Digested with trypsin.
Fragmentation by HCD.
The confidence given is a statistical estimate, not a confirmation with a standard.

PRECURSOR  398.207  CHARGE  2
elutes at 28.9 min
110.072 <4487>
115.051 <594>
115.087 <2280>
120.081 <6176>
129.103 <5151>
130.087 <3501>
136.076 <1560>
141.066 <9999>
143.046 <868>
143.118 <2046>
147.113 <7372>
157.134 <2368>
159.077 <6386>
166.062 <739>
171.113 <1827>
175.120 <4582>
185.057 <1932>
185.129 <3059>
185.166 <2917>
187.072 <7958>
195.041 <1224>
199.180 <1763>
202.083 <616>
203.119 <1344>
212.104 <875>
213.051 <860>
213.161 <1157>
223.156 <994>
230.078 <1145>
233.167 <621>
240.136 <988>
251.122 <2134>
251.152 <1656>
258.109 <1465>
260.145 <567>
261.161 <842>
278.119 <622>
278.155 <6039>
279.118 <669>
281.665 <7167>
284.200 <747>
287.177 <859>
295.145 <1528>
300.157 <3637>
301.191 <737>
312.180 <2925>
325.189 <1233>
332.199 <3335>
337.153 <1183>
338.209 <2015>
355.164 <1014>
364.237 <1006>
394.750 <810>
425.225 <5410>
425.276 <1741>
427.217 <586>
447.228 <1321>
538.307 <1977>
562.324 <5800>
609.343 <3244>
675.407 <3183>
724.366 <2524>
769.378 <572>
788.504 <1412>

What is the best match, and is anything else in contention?
* ADAIFMK, very strong, 99%

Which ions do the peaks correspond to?
120.081: imm(F), 129.103: y1-H2O, 130.087: y1-NH3, 147.113: y1, 159.077: a2, 187.072: b2, 258.109: b3, 260.145: y2-H2O, 278.155: y2, 300.157: internal-DAI, 332.199: internal-AIF, 425.225: y3, 447.228: internal-DAIF, 538.307: y4, 609.343: y5, 724.366: y6

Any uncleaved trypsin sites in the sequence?
None were missed.